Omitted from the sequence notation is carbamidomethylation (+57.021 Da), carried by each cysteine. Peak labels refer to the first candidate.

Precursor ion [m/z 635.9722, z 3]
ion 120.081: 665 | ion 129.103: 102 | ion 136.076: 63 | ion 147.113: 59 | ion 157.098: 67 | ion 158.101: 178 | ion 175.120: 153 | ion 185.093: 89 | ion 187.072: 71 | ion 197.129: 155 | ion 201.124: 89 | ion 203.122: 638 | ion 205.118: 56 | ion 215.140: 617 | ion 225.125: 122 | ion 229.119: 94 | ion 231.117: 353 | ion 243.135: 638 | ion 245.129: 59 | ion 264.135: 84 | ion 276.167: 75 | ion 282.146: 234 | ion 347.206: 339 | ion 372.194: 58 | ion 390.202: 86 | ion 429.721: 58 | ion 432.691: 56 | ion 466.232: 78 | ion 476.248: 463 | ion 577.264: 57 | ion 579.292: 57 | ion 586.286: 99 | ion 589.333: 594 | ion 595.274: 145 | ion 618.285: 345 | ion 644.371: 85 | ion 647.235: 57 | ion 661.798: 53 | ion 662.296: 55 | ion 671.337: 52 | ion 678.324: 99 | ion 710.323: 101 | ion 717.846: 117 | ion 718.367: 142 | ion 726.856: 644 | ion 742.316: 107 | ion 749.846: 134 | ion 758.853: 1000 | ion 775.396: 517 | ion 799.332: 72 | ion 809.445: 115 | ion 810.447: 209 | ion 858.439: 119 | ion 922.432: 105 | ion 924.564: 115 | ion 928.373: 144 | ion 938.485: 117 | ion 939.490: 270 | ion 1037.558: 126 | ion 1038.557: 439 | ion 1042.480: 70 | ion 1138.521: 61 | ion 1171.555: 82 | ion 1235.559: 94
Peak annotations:
y1+ +R	175.120
y2+ +T	276.167
y3+ +A	347.206
y4+ +E	476.248
y5+ +L	589.333
y6+ +E	718.367
y7+ +G	775.396
y8+ +M[+15.9949]	922.432
y11+ +PSE	1235.559
y11++	618.285
y12++ +S	661.798
y13++ +P	710.323
y14++ +P	758.853
b2+ +EL	243.135
b3+ +F	390.202
b6+ +PPS	671.337
y8-CH4SO+	858.439
y11-CH4SO+	1171.555
y11-CH4SO++	586.286
y13-CH4SO++	678.324
y14-CH4SO++	726.856
y14-H2O++	749.846
b2-H2O+	225.125
b3-H2O+	372.194
a2+	215.140
internal PS-CO	157.098
internal PS	185.093
internal GE	187.072
internal FP	245.129
internal PPS-H2O	264.135
internal PPS	282.146
internal PPSPS	466.232
internal PPSPSE	595.274
internal PSEM[+15.9949]GE	647.235
immonium F	120.081
y12++ 13C	662.296
Best hit: ELFPPSPSEM[+15.9949]GELEATR (confidence 0.99)
PTMs: oxidation on M10 | Formula: C82H128N20O30S | Precursor mass error: +6.4 ppm | Explained intensity: 67% | Bond coverage: 13 of 16 | Species: Homo sapiens | Precursor neutral mass: 1904.895 Da | Residues the ladder does not order: E1-L2, P7-E9

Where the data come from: Organism: Homo sapiens. Proteins were proteolysed with trypsin. Fragmented by HCD.